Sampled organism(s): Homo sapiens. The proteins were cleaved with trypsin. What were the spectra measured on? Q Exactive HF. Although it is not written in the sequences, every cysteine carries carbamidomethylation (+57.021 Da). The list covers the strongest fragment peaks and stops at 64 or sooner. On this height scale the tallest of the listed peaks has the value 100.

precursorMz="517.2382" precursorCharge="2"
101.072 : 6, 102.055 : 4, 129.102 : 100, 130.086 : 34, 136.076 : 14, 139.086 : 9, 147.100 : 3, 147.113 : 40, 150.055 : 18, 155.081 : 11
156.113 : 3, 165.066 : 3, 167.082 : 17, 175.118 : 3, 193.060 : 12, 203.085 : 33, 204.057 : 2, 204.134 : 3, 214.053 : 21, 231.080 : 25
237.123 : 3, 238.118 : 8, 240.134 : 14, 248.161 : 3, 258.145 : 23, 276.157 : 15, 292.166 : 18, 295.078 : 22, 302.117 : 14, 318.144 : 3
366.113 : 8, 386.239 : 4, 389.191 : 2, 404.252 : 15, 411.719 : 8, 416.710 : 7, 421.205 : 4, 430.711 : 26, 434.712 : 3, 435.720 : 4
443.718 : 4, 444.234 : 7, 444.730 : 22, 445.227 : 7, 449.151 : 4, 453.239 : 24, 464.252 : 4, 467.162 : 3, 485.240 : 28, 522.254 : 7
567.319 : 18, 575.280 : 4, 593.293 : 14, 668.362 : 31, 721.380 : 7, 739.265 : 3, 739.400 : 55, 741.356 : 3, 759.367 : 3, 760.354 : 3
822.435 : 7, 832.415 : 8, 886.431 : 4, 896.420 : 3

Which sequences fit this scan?
M(ox)M(ox)ATYKEK
Match probability: 0.99
Other possibilities: n/a

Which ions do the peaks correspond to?
102.055 is immonium E, 129.102 is y1-H2O, 130.086 is y1-NH3, 136.076 is immonium Y, 147.113 is y1, 231.080 is b2-CH4SO, 258.145 is y2-H2O, 276.157 is y2, 295.078 is b2, 302.117 is b3-CH4SO, 366.113 is b3, 386.239 is y3-H2O, 404.252 is y3, 411.719 is y7-CH4SO++, 434.712 is y7-H2O++, 443.718 is y7++, 449.151 is b4-H2O, 464.252 is int ATYK, 467.162 is b4, 485.240 is parent-CH4SO++, 522.254 is int TYKE, 567.319 is y4, 668.362 is y5, 721.380 is y6-H2O, 739.400 is y6, 822.435 is y7-CH4SO, 886.431 is y7